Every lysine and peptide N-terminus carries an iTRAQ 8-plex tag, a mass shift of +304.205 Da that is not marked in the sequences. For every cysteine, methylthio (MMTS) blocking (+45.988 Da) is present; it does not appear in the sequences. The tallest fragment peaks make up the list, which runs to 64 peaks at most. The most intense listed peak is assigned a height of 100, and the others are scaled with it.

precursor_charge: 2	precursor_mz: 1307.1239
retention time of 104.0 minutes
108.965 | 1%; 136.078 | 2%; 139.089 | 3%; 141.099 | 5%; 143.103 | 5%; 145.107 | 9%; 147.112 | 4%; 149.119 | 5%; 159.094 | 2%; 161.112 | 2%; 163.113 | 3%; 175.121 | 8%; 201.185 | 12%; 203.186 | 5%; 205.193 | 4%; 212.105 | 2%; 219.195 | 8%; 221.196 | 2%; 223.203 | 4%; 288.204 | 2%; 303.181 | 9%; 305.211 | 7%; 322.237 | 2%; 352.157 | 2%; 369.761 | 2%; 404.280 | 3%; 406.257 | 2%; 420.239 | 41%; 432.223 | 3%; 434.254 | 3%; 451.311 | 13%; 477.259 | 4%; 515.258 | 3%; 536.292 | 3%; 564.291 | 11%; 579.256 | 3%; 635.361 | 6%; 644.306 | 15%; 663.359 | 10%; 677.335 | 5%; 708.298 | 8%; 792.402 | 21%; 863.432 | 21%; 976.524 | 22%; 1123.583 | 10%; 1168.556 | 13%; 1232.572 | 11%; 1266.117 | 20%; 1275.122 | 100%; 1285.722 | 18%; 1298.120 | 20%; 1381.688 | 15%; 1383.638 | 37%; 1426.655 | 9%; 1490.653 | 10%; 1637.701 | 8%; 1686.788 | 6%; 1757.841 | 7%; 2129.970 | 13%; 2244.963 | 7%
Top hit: DGSVEALFSGNPNVVDEM[+15.9949]EQR
Confidence: 0.99
Modified residues: oxidation on M18 | Calculated monoisotopic mass: 2612.2331 Da | Precursor error: +0.1 ppm | Bonds covered: 14 of 20 | Measured neutral mass: 2612.233 Da | Residues the ladder does not order: S9-N11, P12-D16
Assigned peaks: p-CH4SO 2+ (1275.122), b1 (420.239), b7 (976.524), b6 (863.432), b5 (792.402), p-H2O 2+ (1298.120), b11 (1381.688), y10-CH4SO (1168.556), y10 (1232.572), b3 (564.291), b8 (1123.583), b4 (663.359), y13 (1490.653), y13-CH4SO (1426.655), y2 (303.181), y5 (708.298), y1 (175.121), y14 (1637.701), whole tag (305.211), y16-CH4SO (1757.841), b2 (477.259), y4-CH4SO (515.258), y4 (579.256), y3 (432.223), a3 (536.292)

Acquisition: The study covers Lupinus albus and Lupinus mutabilis. Conditions of this sample: material: embryonic axes; time: 96 h in vitro culture; medium: Heller medium. The enzyme used for digestion was trypsin. The peptides were measured on Q Exactive.